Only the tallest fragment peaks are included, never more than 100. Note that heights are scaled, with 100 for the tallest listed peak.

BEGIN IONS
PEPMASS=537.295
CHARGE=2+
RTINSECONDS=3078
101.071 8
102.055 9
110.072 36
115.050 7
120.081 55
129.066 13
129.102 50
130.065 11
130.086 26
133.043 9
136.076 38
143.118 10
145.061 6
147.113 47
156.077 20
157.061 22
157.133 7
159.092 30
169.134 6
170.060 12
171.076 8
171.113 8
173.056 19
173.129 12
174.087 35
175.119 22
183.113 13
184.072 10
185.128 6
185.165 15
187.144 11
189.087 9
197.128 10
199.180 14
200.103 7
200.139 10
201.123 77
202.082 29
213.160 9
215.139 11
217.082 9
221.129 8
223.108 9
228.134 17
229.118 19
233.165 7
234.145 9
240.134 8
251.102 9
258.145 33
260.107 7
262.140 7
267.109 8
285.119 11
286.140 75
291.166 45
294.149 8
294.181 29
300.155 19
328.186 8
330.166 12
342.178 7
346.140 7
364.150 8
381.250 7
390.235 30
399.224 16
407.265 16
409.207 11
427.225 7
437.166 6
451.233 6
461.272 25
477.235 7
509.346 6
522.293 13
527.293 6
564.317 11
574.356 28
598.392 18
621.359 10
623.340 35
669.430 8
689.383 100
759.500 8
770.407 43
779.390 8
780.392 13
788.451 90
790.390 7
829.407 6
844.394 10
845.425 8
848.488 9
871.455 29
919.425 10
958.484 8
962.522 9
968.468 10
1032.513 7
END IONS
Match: DGLVDLAVGSK
Confidence: 99%
Modifications: none; Formula: C46H80N12O17; Calculated mass: 1072.5764 Da; Intensity explained: 36%; Cleavages seen: 9 of 10; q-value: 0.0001; Source protein: Integrin alpha-X (Itgax, Q9QXH4); Residues: 598-608; Residues whose order the peaks leave open: D1-G2
Matched peaks: {"689.383": "y7", "788.451": "y8", "286.140": "b3", "129.102": "y1-18", "147.113": "y1", "291.166": "y3", "258.145": "a3", "390.235": "y4", "574.356": "y6", "130.086": "y1-17", "461.272": "y5", "173.056": "b2", "300.155": "int DLA", "228.134": "int AVG", "399.224": "int VDLA", "234.145": "y2", "328.186": "int LVD", "145.061": "a2"}
Probably mixed in: NSTFSELFK, 2+, precursor 536.77. Ions: b2 202.082, y2 294.181, y3 407.265, y5 623.340, y6 770.407, y7 871.455, y8 958.484

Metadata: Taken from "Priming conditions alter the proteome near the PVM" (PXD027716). Species sampled: Mus musculus. Enzymatic digestion was performed using trypsin. Peptides were fragmented with HCD and the spectra were recorded on Q Exactive HF.